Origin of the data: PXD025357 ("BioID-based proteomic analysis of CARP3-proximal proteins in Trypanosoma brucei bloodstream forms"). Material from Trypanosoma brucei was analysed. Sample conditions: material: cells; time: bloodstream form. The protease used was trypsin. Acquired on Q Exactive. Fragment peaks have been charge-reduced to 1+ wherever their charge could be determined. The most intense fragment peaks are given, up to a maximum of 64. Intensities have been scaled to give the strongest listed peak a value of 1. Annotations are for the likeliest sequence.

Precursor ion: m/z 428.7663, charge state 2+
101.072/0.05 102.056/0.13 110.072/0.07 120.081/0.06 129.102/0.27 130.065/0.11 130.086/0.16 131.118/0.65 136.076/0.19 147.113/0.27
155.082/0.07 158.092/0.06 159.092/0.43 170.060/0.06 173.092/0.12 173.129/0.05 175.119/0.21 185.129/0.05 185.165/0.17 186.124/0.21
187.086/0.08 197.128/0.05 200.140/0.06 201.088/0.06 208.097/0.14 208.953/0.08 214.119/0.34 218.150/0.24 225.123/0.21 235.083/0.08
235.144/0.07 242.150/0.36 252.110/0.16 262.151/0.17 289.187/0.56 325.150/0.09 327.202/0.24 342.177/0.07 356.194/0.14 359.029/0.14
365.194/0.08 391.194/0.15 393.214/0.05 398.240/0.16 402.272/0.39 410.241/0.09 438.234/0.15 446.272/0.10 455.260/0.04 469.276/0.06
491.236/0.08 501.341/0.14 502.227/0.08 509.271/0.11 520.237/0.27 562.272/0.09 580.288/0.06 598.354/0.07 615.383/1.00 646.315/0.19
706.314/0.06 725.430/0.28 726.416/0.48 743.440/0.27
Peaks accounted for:
y(1) +K 147.113
y(2) +A 218.150
y(3) +A 289.187
y(4) +I 402.272
y(5) +V 501.341
y(6) +N 615.383
y(7) +Q 743.440
b(2) +LQ 242.150
b(3) +N 356.194
b(4) +V 455.260
y(1)-H2O 129.102
y(1)-NH3 130.086
y(2)-H2O 200.140
y(6)-NH3 598.354
y(7)-NH3 726.416
b(2)-NH3 225.123
b(4)-NH3 438.234
int IA 185.129
int NV-CO 186.124
int NV 214.119
int NVI 327.202
int QNV 342.177
int NVIA 398.240
imm(Q) 101.072
Candidate sequences: {"LQNVIAAK": "99%"}
Modified residues: none
Elemental formula: C38H69N11O11
Theoretical neutral mass: 855.5178 Da
Error: +0.3 ppm
Explained intensity: 53%
Backbone bonds with an ion: 7 of 7
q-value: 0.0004
From protein: Calpain, putative (Tb08.28A12.350, Q57WJ7)
Residues: 72-79
Protein's organism: Trypanosoma brucei
Residues whose order the peaks leave open: none